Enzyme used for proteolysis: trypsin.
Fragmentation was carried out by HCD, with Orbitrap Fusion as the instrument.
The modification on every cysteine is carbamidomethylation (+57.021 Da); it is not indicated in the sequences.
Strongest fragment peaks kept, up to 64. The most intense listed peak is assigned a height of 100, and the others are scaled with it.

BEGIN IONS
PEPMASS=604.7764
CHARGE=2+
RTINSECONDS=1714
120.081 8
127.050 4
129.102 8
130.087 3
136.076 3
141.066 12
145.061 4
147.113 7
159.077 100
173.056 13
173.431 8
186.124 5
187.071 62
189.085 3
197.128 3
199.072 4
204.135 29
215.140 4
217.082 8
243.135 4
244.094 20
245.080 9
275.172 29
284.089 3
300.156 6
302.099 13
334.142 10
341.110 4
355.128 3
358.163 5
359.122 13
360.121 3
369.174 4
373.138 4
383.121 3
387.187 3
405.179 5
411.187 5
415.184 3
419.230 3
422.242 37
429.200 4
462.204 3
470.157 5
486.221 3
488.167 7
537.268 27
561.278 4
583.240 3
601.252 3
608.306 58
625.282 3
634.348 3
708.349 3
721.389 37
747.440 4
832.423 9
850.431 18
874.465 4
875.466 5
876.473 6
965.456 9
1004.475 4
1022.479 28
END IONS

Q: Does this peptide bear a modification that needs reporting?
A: No.

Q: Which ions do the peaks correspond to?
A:
- 147.11: y1
- 204.14: y2
- 275.17: y3
- 422.24: y4
- 537.27: y5
- 608.31: y6
- 721.39: y7
- 850.43: y8
- 965.46: y9
- 1022.48: y10
- 187.07: b2
- 244.09: b3
- 359.12: b4
- 488.17: b5
- 601.25: b6
- 129.10: y1-18
- 130.09: y1-17
- 186.12: y2-18
- 832.42: y8-18
- 1004.48: y10-18
- 341.11: b4-18
- 470.16: b5-18
- 583.24: b6-18
- 159.08: a2
- 145.06: int. GD-28
- 173.06: int. GD
- 215.14: int. EL-28
- 217.08: int. DE-28
- 243.14: int. EL
- 245.08: int. DE
- 284.09: int. GDE-18
- 300.16: int. LAD
- 302.10: int. GDE
- 334.14: int. ADF
- 358.16: int. DEL
- 373.14: int. AGDE
- 405.18: int. ADFA
- 415.18: int. GDEL
- 429.20: int. DELA
- 120.08: imm(F)

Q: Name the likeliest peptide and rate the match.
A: DAGDELADFAGK
ID confidence: 0.99

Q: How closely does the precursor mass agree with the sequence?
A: The expected m/z is 604.7751, making the error +2.1 ppm.

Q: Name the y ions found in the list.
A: y1, y2, y3, y4, y5, y6, y7, y8, y9 and y10.